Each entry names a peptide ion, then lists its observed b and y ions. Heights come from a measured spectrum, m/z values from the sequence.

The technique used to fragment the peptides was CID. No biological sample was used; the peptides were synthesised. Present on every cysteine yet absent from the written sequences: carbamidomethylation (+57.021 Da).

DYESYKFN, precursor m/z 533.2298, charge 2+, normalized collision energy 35
279.0975:5801 <b2>
280.1292:1300 <y2>
393.6689:100 <b6 2+>
394.1847:300 <y6 2+>
408.1401:4600 <b3>
467.2031:1100 <b7 2+>
475.7163:1400 <y7 2+>
495.1722:7998 <b4>
571.2875:2500 <y4>
658.2355:9600 <b5>
786.3304:1300 <b6>
787.3621:10000 <y6>
933.3989:2400 <b7>

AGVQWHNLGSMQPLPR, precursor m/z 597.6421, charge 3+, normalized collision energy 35
175.1190:100 <y1>
228.1343:200 <b3>
241.6579:400 <y4 2+>
272.1717:600 <y2>
305.6872:200 <y5 2+>
356.1928:200 <b4>
371.2074:600 <y6 2+>
385.2558:200 <y3>
397.1906:200 <b7 2+>
414.7234:200 <y7 2+>
453.7327:700 <b8 2+>
482.3085:9800 <y4>
499.7762:300 <y9 2+>
525.7594:600 <b10 2+>
542.2722:500 <b5>
556.7977:200 <y10 2+>
591.2797:1899 <b11 2+>
610.3671:1801 <y5>
625.3271:600 <y11 2+>
655.3090:10000 <b12 2+>
679.3311:200 <b6>
703.8353:200 <b13 2+>
718.3668:1000 <y12 2+>
741.4076:400 <y6>
760.3774:1000 <b14 2+>
782.3961:1200 <y13 2+>
808.9037:200 <b15 2+>
828.4396:200 <y7>
831.9303:300 <y14 2+>
860.4410:100 <y15 2+>
885.4611:500 <y8>
906.4581:400 <b8>
963.4796:300 <b9>
998.5452:200 <y9>
1050.5116:400 <b10>
1181.5520:300 <b11>
1309.6106:200 <b12>

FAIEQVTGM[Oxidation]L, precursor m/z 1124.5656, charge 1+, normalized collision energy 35
437.2065:500 <y4>
461.2395:200 <b4>
536.2748:1200 <y5>
589.2980:1200 <b5>
664.3334:1500 <y6>
688.3665:3799 <b6>
789.4141:2400 <b7>
793.3760:1000 <y7>
846.4356:2400 <b8>
906.4601:1100 <y8>
993.4710:10000 <b9>

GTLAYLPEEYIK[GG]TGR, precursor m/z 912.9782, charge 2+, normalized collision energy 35
333.1881:300 <y3>
343.1976:200 <b4>
490.7616:100 <y7 2+>
506.2609:500 <b5>
555.2829:300 <y8 2+>
575.3260:800 <y4>
603.8093:600 <y9 2+>
619.3450:1000 <b6>
660.3513:700 <y10 2+>
688.4100:400 <y5>
716.3978:100 <b7>
741.8830:700 <y11 2+>
777.4016:600 <y12 2+>
797.4116:200 <b13 2+>
825.9223:200 <b14 2+>
833.9436:900 <y13 2+>
845.4404:400 <b8>
851.4734:800 <y6>
884.4674:900 <y14 2+>
974.4829:200 <b9>
980.5160:400 <y7>
1109.5586:300 <y8>
1137.5463:100 <b10>
1206.6113:10000 <y9>
1250.6304:300 <b11>
1319.6954:1899 <y10>
1482.7587:600 <y11>
1492.7682:300 <b12>
1593.8159:200 <b13>